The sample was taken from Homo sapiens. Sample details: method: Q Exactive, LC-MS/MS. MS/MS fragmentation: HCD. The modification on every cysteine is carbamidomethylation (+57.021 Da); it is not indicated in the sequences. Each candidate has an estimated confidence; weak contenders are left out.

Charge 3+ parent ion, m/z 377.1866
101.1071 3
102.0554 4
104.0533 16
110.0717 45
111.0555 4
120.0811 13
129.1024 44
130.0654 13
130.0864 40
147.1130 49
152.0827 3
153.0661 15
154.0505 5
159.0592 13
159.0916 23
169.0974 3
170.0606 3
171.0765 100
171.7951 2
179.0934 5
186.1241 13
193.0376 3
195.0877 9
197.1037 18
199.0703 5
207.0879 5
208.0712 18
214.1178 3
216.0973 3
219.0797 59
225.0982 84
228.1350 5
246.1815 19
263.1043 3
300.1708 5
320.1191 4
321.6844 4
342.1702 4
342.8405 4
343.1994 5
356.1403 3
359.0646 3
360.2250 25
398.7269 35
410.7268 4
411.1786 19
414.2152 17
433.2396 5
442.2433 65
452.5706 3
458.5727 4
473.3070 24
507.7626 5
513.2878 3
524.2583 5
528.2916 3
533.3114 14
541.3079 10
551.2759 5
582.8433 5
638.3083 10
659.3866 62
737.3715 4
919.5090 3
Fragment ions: 147.1130 = y1 +K, 246.1815 = y2 +V, 360.2250 = y3 +N, 473.3070 = y4 +L, 659.3866 = y5 +W, 398.7269 = y6 2+ +H, 442.2433 = y7 2+ +S, 507.7626 = y8 2+ +M, 129.1024 = y1-H2O, 130.0864 = y1-NH3, 343.1994 = y3-NH3, 321.6844 = y5-NH3 2+, 433.2396 = y7-H2O 2+, 320.1191 = b5-H2O 2+, 219.0797 = a2, 186.1241 = internal-NV-CO, 197.1037 = internal-SH-CO, 207.0879 = internal-SH-H2O, 214.1178 = internal-NV, 225.0982 = internal-SH, 228.1350 = internal-LN, 300.1708 = internal-WL, 356.1403 = internal-MSH, 411.1786 = internal-SHW, 414.2152 = internal-WLN, 524.2583 = internal-SHWL, 551.2759 = internal-HWLN, 101.1071 = immonium K, 104.0533 = immonium M, 110.0717 = immonium H, 159.0916 = immonium W
Proposed peptide: DMSHWLNVK (high, 99%)
Modified residues: none
Calculated monoisotopic mass: 1128.5386 Da
Source protein: UDP-glucuronosyltransferase 2A3 (UGT2A3, Q6UWM9)
Taxon: Homo sapiens
Residues the ladder does not order: none